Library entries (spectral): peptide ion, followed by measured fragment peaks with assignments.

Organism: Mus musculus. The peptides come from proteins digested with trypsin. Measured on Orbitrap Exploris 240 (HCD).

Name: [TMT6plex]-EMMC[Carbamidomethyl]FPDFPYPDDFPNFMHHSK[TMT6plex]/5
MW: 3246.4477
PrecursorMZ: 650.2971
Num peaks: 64
110.071 55 immonium H
120.081 100 immonium F
133.043 12 immonium C(cam)
136.075 29 immonium Y
159.092 10
175.118 14
183.149 12
185.092 6 PD-CO internal
197.128 15
213.087 21 PD internal
217.133 6
230.169 12 cleaved tag
233.128 11
243.097 15
258.108 7
328.114 8 PDD internal
356.181 6
359.028 7
359.212 6 b1
360.155 8 FPD internal
360.191 7
376.275 43 y1
463.307 24 y2
489.359 18
490.252 11 b2
505.315 6
530.334 11
530.835 11
560.396 6
576.390 7
593.349 10
600.365 18 y3
613.282 11
613.818 11 y8^2
614.318 12 y8^2 iso1
621.294 14 b3
635.402 8
643.398 6
658.388 8
680.371 10
690.316 9
706.434 6
733.461 9
737.424 10 y4
742.969 8
744.866 8 y10^2
749.437 13
751.441 6
753.329 10 a4
756.480 7
765.435 9
781.323 21 b4
793.456 6
802.881 6
818.518 7
837.421 6
850.901 21 y12^2
919.497 20
920.521 8
928.392 7 b5
946.573 7
1090.475 11
1140.473 8 b7
1226.628 7 y8
Reliability: 99%